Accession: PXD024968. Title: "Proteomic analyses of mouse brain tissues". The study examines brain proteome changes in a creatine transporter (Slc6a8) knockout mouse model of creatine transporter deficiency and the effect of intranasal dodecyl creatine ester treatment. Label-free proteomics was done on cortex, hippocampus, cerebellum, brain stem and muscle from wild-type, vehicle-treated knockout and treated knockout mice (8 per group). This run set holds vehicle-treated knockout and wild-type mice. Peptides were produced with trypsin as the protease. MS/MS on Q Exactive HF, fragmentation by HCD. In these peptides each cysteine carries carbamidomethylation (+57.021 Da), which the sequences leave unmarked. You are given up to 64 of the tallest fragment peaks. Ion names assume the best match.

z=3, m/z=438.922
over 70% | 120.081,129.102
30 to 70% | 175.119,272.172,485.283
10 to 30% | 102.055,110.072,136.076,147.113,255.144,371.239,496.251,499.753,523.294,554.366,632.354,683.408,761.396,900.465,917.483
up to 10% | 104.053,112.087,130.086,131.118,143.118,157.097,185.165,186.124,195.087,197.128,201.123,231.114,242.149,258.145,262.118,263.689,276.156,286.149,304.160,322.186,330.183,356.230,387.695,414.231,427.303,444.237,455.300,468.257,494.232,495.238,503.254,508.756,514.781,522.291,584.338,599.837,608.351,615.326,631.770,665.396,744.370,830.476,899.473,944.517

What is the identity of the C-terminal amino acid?
Arginine, written R.

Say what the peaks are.
175.119 is y1, 272.172 is y2, 371.239 is y3, 186.124 is y3²⁺, 485.283 is y4, 632.354 is y5, 761.396 is y6, 917.483 is y8, 523.294 is y9²⁺, 608.351 is y11²⁺, 157.097 is b2, 455.300 is b5, 554.366 is b6, 683.408 is b7, 830.476 is b8, 944.517 is b9, 255.144 is y2-NH3, 468.257 is y4-NH3, 615.326 is y5-NH3, 744.370 is y6-NH3, 899.473 is y8-H2O, 900.465 is y8-NH3, 514.781 is y9-NH3²⁺, 599.837 is y11-NH3²⁺, 665.396 is b7-H2O, 129.102 is a2, 427.303 is a5, 197.128 is int. VP, 262.118 is int. FN, 356.230 is int. GLKG, 414.231 is int. KGVE, 102.055 is E immonium, 112.087 is R-NH3 immonium, 120.081 is F immonium

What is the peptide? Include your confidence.
VGLKGVEFNVPR, 0.99